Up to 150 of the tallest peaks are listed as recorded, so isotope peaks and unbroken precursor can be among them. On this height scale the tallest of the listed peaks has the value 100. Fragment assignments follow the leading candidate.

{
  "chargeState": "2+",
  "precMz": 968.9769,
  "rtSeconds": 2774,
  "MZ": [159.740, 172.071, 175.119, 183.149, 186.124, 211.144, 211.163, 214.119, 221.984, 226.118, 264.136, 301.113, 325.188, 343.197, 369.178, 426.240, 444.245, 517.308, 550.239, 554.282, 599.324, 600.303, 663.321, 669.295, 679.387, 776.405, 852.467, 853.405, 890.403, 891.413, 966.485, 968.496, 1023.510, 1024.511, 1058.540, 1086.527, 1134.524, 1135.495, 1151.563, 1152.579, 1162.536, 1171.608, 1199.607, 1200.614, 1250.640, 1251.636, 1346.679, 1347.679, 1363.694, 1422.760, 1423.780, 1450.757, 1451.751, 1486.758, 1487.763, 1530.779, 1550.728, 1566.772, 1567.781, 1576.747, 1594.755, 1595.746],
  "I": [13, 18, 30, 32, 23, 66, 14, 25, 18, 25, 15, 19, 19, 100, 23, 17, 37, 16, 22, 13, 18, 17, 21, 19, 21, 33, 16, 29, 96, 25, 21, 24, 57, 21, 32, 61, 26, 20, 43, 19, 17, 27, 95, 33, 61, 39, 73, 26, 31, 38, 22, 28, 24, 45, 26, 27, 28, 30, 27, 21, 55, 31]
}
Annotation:
y12-NH3	1346.68
y11	1250.64
y9	1023.51
y10	1151.56
y11 M+1	1251.64
y1	175.12
y7	853.41
y13	1450.76
y10-NH3	1134.52
y12-NH3 M+1	1347.68
y13 M+1	1451.75
y9 M+1	1024.51
y8	966.49
b3	301.11
b6-H2O	669.30
b2	172.07
Match: NGEWSIVQGLSIDEFSR (secure)
Modifications: none
Error: +3.4 ppm
Intensity explained: 27%
Cleavages seen: 9 of 16
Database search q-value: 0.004

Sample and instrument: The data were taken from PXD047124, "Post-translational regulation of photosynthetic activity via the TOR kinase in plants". Organism: Nicotiana benthamiana. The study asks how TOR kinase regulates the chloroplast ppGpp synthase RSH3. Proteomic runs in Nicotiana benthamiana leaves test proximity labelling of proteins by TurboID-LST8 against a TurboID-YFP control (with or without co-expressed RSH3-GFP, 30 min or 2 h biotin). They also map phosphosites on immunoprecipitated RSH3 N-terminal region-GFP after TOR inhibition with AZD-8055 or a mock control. Sample details: material: leaf; treatment: biotin labelling; extract: streptavidin enrichment of biotinylated proteins. Peptides were produced with trypsin as the protease. Mass spectrometer Q Exactive, fragmentation HCD.